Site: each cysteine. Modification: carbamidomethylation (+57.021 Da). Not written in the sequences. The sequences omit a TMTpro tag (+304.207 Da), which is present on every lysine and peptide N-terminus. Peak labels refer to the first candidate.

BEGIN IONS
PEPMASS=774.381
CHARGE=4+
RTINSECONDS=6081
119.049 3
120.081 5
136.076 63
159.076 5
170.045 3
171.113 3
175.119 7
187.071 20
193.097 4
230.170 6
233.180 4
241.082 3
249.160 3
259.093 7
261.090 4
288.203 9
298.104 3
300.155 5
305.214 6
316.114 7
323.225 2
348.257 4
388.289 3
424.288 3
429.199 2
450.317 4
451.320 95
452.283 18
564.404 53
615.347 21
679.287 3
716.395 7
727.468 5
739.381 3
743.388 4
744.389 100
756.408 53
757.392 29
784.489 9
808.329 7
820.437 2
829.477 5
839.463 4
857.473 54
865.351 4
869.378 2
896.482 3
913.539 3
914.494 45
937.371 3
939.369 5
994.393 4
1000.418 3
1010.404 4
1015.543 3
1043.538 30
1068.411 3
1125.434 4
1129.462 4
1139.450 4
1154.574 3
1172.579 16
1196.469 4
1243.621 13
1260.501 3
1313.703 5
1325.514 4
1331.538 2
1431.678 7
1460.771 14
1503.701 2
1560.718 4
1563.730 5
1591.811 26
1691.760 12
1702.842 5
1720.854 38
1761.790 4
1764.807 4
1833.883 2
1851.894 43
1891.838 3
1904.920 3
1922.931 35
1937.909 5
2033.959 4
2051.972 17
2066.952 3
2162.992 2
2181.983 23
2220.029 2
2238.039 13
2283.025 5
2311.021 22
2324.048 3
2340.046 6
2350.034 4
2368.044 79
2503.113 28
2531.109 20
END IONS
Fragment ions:
imm(F) 120.08
imm(Y) 136.08
internal GE-CO 159.08
internal LG 171.11
internal GE 187.07
internal EE-H2O 241.08
internal EE 259.09
internal ME 261.09
internal GEE-H2O 298.10
internal ELG 300.16
intact tag 305.21
internal GEE 316.11
a1 424.29
internal ELGE 429.20
y1 451.32
b1 452.28
y2 564.40
b2 615.35
a3 716.40
y3 727.47
b3 744.39
y4 784.49
a4 829.48
b4-H2O 839.46
b4 857.47
b5-H2O 896.48
y5 913.54
b5 914.49
a6 1015.54
b6 1043.54
b7-H2O 1154.57
b7 1172.58
b8 1243.62
y8 1313.70
y9 1460.77
b10 1503.70
y10 1591.81
y11-H2O 1702.84
y11 1720.85
y12-H2O 1833.88
y12 1851.89
y13-H2O 1904.92
y13 1922.93
b13 1937.91
y14-H2O 2033.96
y14 2051.97
b14 2066.95
y15-H2O 2162.99
b15 2181.98
y16-H2O 2220.03
y16 2238.04
a16 2283.03
b16 2311.02
a17 2340.05
b17-H2O 2350.03
b17 2368.04
a18 2503.11
b18 2531.11
Call: FYELGEEAMEMFREDEGYIK
How sure: firm
Competing matches: none
Molecular formula: C127[13C]14H210N26[15N]4O43S2
Explained intensity: 81%
Cleavages seen: 19 of 19
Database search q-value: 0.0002
Protein: Potassium voltage-gated channel subfamily A member 2 (Kcna2, P63142)

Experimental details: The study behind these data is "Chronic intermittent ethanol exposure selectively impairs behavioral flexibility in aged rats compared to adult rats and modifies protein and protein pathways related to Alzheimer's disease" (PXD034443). The analysed material came from Rattus norvegicus. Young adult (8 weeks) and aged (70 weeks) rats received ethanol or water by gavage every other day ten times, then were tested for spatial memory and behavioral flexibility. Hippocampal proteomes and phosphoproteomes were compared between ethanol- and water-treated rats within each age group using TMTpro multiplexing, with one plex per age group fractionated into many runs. The sample: material: hippocampus; time: aged (70 weeks old at start); tmt mix: ethanol gavage and water gavage rats; fraction: 20. enzyme=trypsin. Instrument of acquisition: Q Exactive HF.